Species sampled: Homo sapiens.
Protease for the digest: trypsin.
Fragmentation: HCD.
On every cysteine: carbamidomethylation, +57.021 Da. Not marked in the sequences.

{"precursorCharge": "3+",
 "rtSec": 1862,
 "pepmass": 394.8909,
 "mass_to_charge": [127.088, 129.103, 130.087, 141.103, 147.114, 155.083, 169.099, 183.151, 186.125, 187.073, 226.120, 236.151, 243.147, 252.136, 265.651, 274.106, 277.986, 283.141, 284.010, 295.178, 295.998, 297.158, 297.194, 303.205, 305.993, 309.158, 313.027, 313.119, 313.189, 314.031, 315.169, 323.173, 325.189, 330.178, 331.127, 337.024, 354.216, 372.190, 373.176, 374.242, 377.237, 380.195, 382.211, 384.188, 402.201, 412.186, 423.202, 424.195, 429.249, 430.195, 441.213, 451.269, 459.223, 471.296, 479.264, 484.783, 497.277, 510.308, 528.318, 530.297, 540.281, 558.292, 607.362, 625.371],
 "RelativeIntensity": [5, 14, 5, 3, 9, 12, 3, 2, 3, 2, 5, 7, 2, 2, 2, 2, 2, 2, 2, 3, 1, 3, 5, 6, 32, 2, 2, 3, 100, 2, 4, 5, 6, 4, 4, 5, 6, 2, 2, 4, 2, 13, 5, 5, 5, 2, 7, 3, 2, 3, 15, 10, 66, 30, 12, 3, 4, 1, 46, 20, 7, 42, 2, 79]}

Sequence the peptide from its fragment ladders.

Converting the precursor at m/z 394.8909 (3+) to neutral mass gives 1181.651 Da.

y series, read from the C-terminus, starting from water plus a proton (19.018):
y1 147.114: +128.096 = K
y 303.205: +156.091 = a gap consistent with R, or G + V
y 374.242: +71.037 = A
y 471.296: +97.054 = P
y 528.318: +57.022 = G
y 625.371: +97.053 = P
Interval from the last y ion to the full peptide (MH+): 557.29 = an open gap

With a proton (1.007) as the starting point, the b ladder from the N-terminus reads:
b2 186.125: +185.118 = a gap consistent with G + K
b3 315.169: +129.044 = E
b4 402.201: +87.032 = S
b5 459.223: +57.022 = G
b6 558.292: +99.069 = V

Reading, N- to C-terminus: (185.118 Da)ESGVPGPA(156.091 Da)K (unresolved stretches are given as masses).

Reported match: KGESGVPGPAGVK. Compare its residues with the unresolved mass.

KG weighs 185.116, for the gap of 185.118.
GV weighs 156.090, for the gap of 156.091.
Peptide mass: 1181.640 Da (calculated).

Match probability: 99%
Annotated peaks:
147.11: y1
303.21: y3
374.24: y4
471.30: y5
236.15: y5^2
528.32: y6
625.37: y7
313.19: y7^2
186.13: b2
315.17: b3
402.20: b4
459.22: b5
558.29: b6
129.10: y1-H2O
130.09: y1-NH3
169.10: b2-NH3
297.16: b3-H2O
384.19: b4-H2O
441.21: b5-H2O
540.28: b6-H2O
530.30: a6
127.09: int. PG-CO
155.08: int. PG
187.07: int. GE
226.12: int. GPA
252.14: int. PGP
274.11: int. GES
283.14: int. GPAG
323.17: int. PGPA
325.19: int. PAGV
331.13: int. GESG
373.18: int. ESGV
380.20: int. PGPAG
479.26: int. PGPAGV